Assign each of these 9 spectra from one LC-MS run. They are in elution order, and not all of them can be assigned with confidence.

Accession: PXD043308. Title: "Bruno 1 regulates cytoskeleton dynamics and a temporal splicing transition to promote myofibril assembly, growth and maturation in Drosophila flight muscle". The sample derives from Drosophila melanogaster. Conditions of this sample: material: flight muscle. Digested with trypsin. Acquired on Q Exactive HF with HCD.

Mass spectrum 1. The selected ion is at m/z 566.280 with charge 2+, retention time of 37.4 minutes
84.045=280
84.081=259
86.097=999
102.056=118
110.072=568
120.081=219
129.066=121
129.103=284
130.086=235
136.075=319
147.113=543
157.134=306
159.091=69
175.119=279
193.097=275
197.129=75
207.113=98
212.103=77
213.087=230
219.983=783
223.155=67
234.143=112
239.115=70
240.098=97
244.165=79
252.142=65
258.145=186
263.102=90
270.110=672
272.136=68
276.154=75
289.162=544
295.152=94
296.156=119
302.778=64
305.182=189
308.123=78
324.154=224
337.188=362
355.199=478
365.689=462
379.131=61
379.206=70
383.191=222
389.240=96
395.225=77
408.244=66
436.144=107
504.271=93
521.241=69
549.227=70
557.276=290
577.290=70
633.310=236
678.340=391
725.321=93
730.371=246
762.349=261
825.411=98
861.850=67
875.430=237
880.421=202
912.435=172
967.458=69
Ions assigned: 147.11 = y1, 276.15 = y2, 389.24 = y3, 504.27 = y4, 633.31 = y5, 762.35 = y6, 875.43 = y7, 129.10 = y1-H2O, 130.09 = y1-NH3, 258.15 = y2-H2O, 239.12 = b2-H2O, 240.10 = b2-NH3, 725.32 = b6-H2O, 557.28 = prec-H2O(2+), 84.05 = immonium E-H2O, 84.08 = immonium K-NH3, 86.10 = immonium L/I, 102.06 = immonium E
What it could be:
#1 QQIEEDLEK, 99%

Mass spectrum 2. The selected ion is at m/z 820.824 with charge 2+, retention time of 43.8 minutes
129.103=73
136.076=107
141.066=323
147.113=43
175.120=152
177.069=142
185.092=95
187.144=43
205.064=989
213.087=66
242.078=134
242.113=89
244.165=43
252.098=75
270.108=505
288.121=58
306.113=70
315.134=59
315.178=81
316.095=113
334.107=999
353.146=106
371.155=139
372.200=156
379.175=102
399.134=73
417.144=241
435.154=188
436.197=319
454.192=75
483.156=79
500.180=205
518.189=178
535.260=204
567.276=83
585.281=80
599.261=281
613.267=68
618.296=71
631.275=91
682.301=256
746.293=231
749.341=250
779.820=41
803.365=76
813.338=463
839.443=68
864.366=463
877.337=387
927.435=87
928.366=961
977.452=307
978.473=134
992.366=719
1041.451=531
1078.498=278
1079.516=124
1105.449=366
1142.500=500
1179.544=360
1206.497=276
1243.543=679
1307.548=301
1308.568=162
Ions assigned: 175.12 = y1, 746.29 = y6, 877.34 = y7, 992.37 = y8, 1105.45 = y9, 1206.50 = y10, 1307.55 = y11, 205.06 = b2, 334.11 = b3, 435.15 = b4, 141.07 = b2-CH4SO, 270.11 = b3-CH4SO, 316.10 = b3-H2O, 371.16 = b4-CH4SO, 417.14 = b4-H2O, 518.19 = b5-H2O, 631.28 = b6-H2O, 177.07 = a2, 306.11 = a3, 288.12 = int. GET, 136.08 = immonium Y
What it could be:
#1 M(+15.99)GETTIDMM(+31.99)YGGMR, 55%
#2 M(+15.99)GETTIDMMYGGM(+31.99)R, 30%
Localization is not certain.

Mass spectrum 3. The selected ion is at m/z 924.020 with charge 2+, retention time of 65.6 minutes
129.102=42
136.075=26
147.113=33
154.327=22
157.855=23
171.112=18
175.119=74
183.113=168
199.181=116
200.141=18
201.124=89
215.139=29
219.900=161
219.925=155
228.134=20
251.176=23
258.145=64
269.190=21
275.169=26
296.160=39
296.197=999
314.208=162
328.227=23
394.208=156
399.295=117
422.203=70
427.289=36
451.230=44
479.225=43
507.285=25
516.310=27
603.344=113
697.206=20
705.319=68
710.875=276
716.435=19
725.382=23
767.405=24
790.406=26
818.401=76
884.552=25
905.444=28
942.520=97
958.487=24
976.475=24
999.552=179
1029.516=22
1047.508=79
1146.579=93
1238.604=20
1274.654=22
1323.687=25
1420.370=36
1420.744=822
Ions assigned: 147.11 = y1, 275.17 = y2, 516.31 = y5, 603.34 = y6, 716.44 = y7, 942.52 = y9, 999.55 = y10, 1323.69 = y14, 1420.74 = y15, 710.88 = y15(2+), 767.41 = y16(2+), 201.12 = b2, 314.21 = b3, 427.29 = b4, 129.10 = y1-H2O, 258.15 = y2-NH3, 183.11 = b2-H2O, 296.20 = b3-H2O, 399.30 = a4, 171.11 = int. GI, 200.14 = int. VQ-CO, 215.14 = int. TL, 228.13 = int. VQ, 422.20 = int. PGD(-18.01)GI, 479.23 = int. PGD(-18.01)GIG
What it could be:
#1 VTLIPGD(-18.01)GIGPEISAAVQK, 85%

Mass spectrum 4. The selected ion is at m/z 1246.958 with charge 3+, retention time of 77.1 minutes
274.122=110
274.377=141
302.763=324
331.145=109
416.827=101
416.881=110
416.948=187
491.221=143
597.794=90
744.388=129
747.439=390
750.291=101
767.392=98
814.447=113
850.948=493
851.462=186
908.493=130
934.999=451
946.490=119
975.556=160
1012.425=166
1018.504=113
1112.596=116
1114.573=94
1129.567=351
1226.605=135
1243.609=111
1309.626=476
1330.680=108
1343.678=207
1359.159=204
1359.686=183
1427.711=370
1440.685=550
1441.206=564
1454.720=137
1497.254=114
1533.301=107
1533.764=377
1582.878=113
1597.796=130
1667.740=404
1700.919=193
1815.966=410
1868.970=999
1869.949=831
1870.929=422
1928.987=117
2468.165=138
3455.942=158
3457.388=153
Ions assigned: 747.44 = y7, 975.56 = y9, 1112.60 = y10, 1700.92 = y16, 850.95 = y16(2+), 1868.97 = y18, 935.00 = y18(2+), 1226.61 = y23(2+), 1533.76 = y29(2+), 1597.80 = y30(2+), 744.39 = b8
What it could be:
#1 GSITSVQAIYVPADDLTDPAPATTFAHLDATTVLSR plus an aluminium ion in place of three protons (+23.958 Da), site not determined, 40%

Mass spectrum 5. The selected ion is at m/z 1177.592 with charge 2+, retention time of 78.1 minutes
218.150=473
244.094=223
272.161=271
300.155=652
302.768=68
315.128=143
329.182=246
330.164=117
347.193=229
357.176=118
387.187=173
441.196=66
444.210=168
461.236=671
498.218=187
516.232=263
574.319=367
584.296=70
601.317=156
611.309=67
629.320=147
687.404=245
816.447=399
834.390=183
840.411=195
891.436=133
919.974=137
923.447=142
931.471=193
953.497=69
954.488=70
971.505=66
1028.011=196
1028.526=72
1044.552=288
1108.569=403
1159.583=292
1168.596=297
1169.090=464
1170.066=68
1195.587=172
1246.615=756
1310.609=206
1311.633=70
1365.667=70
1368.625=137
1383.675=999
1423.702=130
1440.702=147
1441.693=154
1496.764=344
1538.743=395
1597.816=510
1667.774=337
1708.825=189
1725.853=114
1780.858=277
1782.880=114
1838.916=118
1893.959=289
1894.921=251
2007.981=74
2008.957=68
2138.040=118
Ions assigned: 218.15 = y2, 347.19 = y3, 461.24 = y4, 574.32 = y5, 687.40 = y6, 816.45 = y7, 931.47 = y8, 1044.55 = y9, 1159.58 = y10, 1246.62 = y11, 1383.68 = y12, 1496.76 = y13, 1597.82 = y14, 1725.85 = y15, 1838.92 = y16, 919.97 = y16(2+), 1028.01 = y18(2+), 300.16 = b2, 387.19 = b3, 516.23 = b4, 629.32 = b5, 971.51 = b8, 1108.57 = b9, 1195.59 = b10, 1310.61 = b11, 1423.70 = b12, 1538.74 = b13, 1667.77 = b14, 834.39 = b14(2+), 1780.86 = b15, 1893.96 = b16, 2007.98 = b17, 329.18 = y3-H2O, 330.16 = y3-NH3, 444.21 = y4-NH3, 1365.67 = y12-H2O, 1708.83 = y15-NH3, 498.22 = b4-H2O, 611.31 = b5-H2O, 840.41 = b7-H2O, 953.50 = b8-H2O, 954.49 = b8-NH3, 272.16 = a2, 601.32 = a5, 1168.60 = prec-H2O(2+), 1169.09 = prec-NH3(2+), 244.09 = int. NE, 315.13 = int. NEA, 357.18 = int. LNE
What it could be:
#1 LE(+57.02)SELQTLHSDLDELLNEAK, 70%

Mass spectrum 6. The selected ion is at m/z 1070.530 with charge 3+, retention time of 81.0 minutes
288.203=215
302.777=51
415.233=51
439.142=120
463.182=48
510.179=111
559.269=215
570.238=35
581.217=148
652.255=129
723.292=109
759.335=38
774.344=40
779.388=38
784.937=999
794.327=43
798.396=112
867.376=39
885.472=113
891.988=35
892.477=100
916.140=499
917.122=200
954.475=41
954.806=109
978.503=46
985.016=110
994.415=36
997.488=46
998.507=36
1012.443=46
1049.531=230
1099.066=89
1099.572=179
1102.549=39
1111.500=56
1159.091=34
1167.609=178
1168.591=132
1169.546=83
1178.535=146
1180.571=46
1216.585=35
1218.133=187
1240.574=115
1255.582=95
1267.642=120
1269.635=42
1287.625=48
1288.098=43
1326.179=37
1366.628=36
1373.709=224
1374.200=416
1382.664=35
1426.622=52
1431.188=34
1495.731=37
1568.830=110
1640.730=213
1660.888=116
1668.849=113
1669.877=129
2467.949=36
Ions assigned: 288.20 = y2, 784.94 = y13(2+), 891.99 = y15(2+), 985.02 = y17(2+), 1049.53 = y18(2+), 1099.07 = y19(2+), 1167.61 = y20(2+), 1218.13 = y21(2+), 1267.64 = y22(2+), 1373.71 = y24(2+), 1431.19 = y25(2+), 954.48 = y25(3+), 1495.73 = y26(2+), 997.49 = y26(3+), 463.18 = b4, 774.34 = b7, 1012.44 = b9, 1111.50 = b10, 1426.62 = b13, 1640.73 = b15, 1159.09 = y20-NH3(2+), 994.42 = b9-H2O, 954.81 = y25(3+) iso1, 1099.57 = y19(2+) iso1, 1374.20 = y24(2+) iso1
What it could be:
#1 AFEDPDVTHVEGEVDPVRDLEIISEELR isolated at M+1, 90%

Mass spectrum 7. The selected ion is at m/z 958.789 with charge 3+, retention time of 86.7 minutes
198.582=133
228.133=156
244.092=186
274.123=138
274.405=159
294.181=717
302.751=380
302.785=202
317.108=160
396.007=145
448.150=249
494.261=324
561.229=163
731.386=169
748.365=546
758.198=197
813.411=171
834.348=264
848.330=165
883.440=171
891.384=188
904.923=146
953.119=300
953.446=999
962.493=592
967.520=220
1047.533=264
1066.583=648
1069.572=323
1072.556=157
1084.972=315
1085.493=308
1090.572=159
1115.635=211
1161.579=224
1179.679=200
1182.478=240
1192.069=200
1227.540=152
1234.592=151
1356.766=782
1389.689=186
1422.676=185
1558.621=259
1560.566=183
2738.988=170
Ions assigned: 294.18 = y2, 494.26 = y4, 967.52 = y8, 1066.58 = y9, 1179.68 = y10, 1182.48 = b12, 1558.62 = b15, 848.33 = b16(2+), 1084.97 = b20(2+), 953.12 = prec-NH3(3+), 228.13 = int. LGG, 244.09 = int. GGE, 953.45 = prec-NH3(3+) iso1
What it could be:
#1 STNGDTLLGGEDFDNHIVNFLVAEFK plus a sodium ion in place of a proton (+21.982 Da), site not determined, 40%

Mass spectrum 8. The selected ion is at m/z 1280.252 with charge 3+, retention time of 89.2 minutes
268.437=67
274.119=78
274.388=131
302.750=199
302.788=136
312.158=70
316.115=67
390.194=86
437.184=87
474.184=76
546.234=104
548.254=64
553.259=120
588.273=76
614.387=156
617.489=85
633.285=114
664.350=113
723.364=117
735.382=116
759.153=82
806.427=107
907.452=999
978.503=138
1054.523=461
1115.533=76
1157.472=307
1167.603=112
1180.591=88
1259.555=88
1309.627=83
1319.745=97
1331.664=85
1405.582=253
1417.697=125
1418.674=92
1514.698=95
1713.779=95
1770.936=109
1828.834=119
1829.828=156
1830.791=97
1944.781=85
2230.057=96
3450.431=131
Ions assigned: 390.19 = y3, 553.26 = y4, 723.36 = y6, 907.45 = y8, 1054.52 = y9, 1167.60 = y10, 1417.70 = y12, 1157.47 = b11, 1405.58 = b13, 316.12 = int. DAE, 474.18 = int. TQED, 633.29 = int. PSGLYD
What it could be:
#1 HLANMM(+15.99)GADAETFTQEDIDEAISYLFPSGLYDQK isolated at M+2, 45%
#2 HLANM(+15.99)MGADAETFTQEDIDEAISYLFPSGLYDQK isolated at M+2, 40%
Localization is not certain.

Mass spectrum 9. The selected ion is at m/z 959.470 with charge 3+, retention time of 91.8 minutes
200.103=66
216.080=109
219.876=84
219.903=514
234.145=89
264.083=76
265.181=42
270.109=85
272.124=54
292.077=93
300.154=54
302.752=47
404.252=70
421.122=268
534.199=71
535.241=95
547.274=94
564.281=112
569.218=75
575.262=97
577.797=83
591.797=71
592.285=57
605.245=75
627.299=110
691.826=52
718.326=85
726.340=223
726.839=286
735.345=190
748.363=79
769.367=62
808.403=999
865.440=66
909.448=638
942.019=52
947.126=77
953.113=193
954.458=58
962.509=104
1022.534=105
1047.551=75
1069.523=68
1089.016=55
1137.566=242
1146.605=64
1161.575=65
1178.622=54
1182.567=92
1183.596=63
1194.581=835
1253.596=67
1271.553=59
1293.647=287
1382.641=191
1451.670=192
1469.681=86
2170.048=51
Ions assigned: 234.15 = y2, 404.25 = y4, 564.28 = y5, 808.40 = y7, 909.45 = y8, 1022.53 = y9, 1137.57 = y10, 1194.58 = y11, 1293.65 = y12, 292.08 = b2, 421.12 = b3, 534.20 = b4, 605.25 = b5, 718.33 = b6, 954.46 = b8, 535.24 = b9(2+), 1182.57 = b10, 591.80 = b10(2+), 1253.60 = b11, 627.30 = b11(2+), 1382.64 = b12, 691.83 = b12(2+), 1469.68 = b13, 735.35 = b13(2+), 1451.67 = b13-H2O, 726.34 = b13-H2O(2+), 264.08 = a2, 272.12 = int. VGD, 300.15 = int. DLA, 575.26 = int. PFC(+57.02)GI, 726.84 = b13-H2O(2+) iso1
What it could be:
#1 C(+57.02)MELALVHDLAESLVGDITPFC(+57.02)GISK isolated at M+1, 99%